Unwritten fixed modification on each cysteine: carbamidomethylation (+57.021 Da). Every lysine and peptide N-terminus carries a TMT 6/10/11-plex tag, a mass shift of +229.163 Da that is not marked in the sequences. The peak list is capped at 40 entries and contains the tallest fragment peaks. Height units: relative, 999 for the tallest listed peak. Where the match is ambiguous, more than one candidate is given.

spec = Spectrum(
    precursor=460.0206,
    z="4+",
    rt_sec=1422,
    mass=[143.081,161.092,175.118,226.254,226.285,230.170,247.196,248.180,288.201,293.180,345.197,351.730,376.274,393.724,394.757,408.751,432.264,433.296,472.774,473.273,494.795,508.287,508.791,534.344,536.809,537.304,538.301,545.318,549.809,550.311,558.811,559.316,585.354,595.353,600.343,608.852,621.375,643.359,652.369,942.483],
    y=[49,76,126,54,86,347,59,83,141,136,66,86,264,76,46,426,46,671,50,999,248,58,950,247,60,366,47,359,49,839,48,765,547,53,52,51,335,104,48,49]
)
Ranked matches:
1) DKNEATVSTGK (confident)
Mods: only the fixed ones | Formula: C70[13C]12H140N17[15N]3O26 | Error: -1.5 ppm | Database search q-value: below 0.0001 | Protein: HBS1-like protein (HBS1L, Q9Y450) | Protein positions: 130-140 | Precursor neutral mass: 1836.053 Da | Order taken from the database: none
Fragment matches:
230.170,cleaved tag
345.197,b(1)+
351.730,b(2)++
376.274,y(1)+
408.751,b(3)++
433.296,y(2)+
473.273,b(4)++
508.791,b(5)++
534.344,y(3)+
550.311,b(6)-H2O++
559.316,b(6)++
608.852,b(7)++
621.375,y(4)+
643.359,b(8)-H2O++
652.369,b(8)++

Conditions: The biological material was derived from Homo sapiens. Experimental condition: strain: SaOS-2; material: osteosarcoma cells; tmt mix: MST4 overexpression and empty vector control, three replicates each. The peptides come from proteins digested with trypsin. Peptides were fragmented with HCD and the spectra were recorded on Orbitrap Fusion.